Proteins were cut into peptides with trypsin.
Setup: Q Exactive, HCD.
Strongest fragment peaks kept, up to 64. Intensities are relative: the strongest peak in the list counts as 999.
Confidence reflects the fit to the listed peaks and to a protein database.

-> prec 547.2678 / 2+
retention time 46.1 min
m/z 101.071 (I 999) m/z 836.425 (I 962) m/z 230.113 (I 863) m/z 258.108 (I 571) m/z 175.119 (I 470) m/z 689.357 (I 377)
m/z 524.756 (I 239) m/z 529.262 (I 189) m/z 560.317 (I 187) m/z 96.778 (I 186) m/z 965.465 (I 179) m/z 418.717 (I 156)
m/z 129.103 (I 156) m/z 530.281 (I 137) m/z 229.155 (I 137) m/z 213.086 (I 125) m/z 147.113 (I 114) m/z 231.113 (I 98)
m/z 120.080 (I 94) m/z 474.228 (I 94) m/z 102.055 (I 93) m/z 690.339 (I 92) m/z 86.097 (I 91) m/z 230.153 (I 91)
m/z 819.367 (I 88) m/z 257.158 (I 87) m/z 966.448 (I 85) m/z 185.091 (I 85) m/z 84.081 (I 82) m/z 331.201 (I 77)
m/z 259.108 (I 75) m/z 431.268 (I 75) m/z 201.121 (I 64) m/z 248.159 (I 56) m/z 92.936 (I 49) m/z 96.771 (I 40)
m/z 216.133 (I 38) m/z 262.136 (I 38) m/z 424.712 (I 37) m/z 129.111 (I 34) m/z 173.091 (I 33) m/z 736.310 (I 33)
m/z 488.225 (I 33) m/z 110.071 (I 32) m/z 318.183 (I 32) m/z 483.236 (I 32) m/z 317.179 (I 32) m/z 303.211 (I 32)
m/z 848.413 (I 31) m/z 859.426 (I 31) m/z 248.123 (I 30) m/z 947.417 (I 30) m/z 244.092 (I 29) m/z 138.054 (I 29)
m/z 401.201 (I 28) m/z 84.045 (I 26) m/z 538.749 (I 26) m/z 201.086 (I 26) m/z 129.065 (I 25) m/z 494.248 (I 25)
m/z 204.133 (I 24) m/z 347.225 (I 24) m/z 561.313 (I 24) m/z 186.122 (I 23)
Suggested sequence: [Carbamidomethyl]-AEFEEQKR
Posterior probability: 85%
Monoisotopic mass: 1092.5200 Da | Error: +1.0 ppm | Cleavages seen: 7 of 7 | Precursor neutral mass: 1092.521 Da
Ion assignments: 84.045 imm(E-H2O) | 84.081 imm(K-NH3) | 101.071 a1 | 102.055 imm(E) | 120.080 imm(F) | 129.065 b1 | 175.119 y1 | 230.113 a2 | 258.108 b2 | 303.211 y2 | 418.717 y6++ | 431.268 y3 | 474.228 y7-H2O++ | 483.236 y7++ | 538.749 precursor-NH3++ | 560.317 y4 | 689.357 y5 | 836.425 y6 | 965.465 y7